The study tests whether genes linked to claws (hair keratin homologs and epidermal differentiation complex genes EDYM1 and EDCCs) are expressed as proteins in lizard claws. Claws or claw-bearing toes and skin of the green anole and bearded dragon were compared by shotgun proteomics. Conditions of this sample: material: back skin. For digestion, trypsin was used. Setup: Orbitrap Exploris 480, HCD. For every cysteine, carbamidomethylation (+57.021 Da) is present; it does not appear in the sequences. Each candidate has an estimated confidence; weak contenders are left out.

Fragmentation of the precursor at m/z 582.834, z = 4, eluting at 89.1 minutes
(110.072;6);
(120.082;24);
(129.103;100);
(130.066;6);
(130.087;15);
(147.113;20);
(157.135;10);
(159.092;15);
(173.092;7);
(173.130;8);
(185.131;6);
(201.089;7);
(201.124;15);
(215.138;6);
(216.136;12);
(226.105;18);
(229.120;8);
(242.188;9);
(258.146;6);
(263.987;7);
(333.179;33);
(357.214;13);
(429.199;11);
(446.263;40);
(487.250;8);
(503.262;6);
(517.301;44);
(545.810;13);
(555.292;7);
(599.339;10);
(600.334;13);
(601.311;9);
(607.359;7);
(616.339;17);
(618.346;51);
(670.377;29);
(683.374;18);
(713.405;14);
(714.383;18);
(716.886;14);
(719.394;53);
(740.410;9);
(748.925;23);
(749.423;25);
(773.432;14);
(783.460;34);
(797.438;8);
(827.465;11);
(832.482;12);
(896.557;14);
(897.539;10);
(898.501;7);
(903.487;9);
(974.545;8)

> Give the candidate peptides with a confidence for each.
LKDLEALLNSKEAALTTALGEK
Est. probability: 0.99
Not ruled out: -

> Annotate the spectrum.
129.103,y1-H2O+
130.066,y2-NH3++
130.087,y1-NH3+
147.113,y1+
157.135,internal AL-CO
173.092,internal TA
185.131,internal AL
201.089,internal EA
201.124,internal DL-CO
215.138,internal LT
216.136,internal SK
229.120,internal DL
242.188,b2+
258.146,y2-H2O+
333.179,y3+
357.214,b3+
429.199,internal DLEA
446.263,y4+
517.301,y5+
599.339,b5+
600.334,y6-H2O+
601.311,y6-NH3+
616.339,y12++
618.346,y6+
670.377,b6+
713.405,b13++
716.886,y14++
719.394,y7+
740.410,b14-NH3++
748.925,b14++
749.423,b14++ 13C
773.432,y15++
783.460,b7+
832.482,y8+
896.557,b8+
974.545,y10+

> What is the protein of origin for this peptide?
Lamin isoform X1 (LMNA, A0ABM5F3T8, Pogona vitticeps), residues 213 to 234.